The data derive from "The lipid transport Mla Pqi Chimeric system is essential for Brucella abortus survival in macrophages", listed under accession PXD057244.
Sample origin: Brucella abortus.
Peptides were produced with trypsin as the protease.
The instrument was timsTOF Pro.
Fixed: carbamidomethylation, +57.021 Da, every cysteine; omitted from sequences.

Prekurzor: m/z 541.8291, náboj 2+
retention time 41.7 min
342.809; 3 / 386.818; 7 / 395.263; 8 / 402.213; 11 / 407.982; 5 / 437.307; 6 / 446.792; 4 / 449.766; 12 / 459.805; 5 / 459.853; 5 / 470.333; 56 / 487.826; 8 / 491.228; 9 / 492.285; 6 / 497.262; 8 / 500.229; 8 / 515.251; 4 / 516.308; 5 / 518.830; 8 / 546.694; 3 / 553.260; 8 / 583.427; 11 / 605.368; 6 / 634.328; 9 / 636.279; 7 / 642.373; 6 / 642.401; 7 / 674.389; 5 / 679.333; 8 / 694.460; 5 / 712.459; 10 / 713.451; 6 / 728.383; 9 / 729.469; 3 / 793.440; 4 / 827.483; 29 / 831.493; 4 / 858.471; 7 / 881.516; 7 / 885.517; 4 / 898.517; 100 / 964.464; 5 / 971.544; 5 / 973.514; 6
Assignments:
470.33 → y4
712.46 → y6
827.48 → y7
898.52 → y8
449.77 → y8²⁺
500.23 → b5
Putative peptide: ALADELPLLK
P(correct): 99%
Mods: none; Elemental formula: C50H87N11O15; Error: +4.9 ppm; Intensity explained: 48%; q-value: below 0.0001; Protein match: DNA mismatch repair protein MutS (mutS, Q57FM9); Species: Brucella abortus; Measured neutral mass: 1081.644 Da